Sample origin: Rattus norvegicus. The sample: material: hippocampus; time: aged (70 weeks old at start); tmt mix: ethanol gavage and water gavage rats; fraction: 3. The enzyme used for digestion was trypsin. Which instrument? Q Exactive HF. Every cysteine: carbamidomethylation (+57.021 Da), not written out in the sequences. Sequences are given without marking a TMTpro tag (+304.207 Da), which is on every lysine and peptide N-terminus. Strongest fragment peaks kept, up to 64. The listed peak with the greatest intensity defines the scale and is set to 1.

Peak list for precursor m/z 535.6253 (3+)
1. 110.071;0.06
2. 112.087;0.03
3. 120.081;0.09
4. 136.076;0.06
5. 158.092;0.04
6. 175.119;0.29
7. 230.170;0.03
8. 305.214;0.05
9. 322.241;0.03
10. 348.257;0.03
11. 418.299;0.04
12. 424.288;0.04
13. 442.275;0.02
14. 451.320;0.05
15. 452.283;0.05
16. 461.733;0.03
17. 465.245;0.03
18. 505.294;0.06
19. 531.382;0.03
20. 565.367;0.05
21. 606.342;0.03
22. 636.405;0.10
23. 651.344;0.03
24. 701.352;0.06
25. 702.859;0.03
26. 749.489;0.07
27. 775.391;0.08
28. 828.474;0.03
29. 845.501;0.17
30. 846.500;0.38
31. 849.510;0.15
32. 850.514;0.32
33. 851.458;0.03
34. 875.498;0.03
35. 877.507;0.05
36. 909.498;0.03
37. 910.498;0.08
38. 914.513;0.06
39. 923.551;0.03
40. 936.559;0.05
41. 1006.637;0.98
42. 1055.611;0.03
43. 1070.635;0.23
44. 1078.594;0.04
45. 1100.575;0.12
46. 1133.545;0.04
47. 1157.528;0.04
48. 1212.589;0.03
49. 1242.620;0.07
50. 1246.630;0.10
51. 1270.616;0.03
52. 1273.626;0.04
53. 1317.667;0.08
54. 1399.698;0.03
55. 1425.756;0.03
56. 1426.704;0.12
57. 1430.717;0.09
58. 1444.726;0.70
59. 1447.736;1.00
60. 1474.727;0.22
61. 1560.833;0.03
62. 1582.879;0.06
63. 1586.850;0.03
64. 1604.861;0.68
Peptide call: no confident match